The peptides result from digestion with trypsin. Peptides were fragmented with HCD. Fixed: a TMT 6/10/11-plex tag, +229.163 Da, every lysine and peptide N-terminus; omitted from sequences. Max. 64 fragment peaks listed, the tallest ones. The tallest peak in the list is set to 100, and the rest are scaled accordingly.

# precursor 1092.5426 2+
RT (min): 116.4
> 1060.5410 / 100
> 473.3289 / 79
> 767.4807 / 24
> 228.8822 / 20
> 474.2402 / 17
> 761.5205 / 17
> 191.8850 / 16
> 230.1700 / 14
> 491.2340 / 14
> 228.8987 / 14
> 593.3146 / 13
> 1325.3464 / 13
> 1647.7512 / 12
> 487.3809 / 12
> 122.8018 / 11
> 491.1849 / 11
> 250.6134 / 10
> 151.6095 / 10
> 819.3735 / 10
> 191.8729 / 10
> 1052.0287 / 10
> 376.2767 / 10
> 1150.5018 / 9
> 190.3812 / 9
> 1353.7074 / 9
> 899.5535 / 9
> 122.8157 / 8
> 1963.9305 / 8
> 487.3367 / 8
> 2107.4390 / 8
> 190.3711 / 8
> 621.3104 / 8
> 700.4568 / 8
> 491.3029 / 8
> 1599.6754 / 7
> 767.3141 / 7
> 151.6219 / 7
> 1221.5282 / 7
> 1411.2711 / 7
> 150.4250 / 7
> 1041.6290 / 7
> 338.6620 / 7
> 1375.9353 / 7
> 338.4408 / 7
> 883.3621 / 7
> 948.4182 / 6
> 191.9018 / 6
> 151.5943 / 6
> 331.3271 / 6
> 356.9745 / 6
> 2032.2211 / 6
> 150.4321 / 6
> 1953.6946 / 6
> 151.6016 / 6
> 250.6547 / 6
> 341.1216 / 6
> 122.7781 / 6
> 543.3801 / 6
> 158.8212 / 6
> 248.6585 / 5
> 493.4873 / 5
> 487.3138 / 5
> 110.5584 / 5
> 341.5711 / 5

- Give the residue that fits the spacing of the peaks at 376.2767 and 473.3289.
  The separation is 97.0522, consistent with proline (P) at residue mass 97.0528.

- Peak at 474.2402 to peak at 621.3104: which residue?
  It works out to 147.0702, which fits phenylalanine (F) (residue mass 147.0684).

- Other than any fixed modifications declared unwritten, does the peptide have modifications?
  Yes, as follows: oxidation on M4.

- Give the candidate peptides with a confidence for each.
  EDFM(ox)DEMAAAQNLPK
Match probability: 0.90
Next best: EDFMDEM(ox)AAAQNLPK - 0.05

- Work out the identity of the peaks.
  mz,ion
230.1700,tag ion
376.2767,y1
473.3289,y2
474.2402,b2
593.3146,a3
621.3104,b3
700.4568,y4
819.3735,b5-64
899.5535,y6
948.4182,b6-64
1041.6290,y8
1060.5410,precursor-64(2+)
1150.5018,b8-64
1221.5282,b9-64
1647.7512,b13-64

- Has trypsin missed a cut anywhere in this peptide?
  It has none.

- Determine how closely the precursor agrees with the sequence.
  That is an error of +2.8 ppm, since the calculated m/z is 1092.5395.

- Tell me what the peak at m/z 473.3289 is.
  The peak at m/z 473.3289 is y2: the last 2 residues (PK), charge 1+.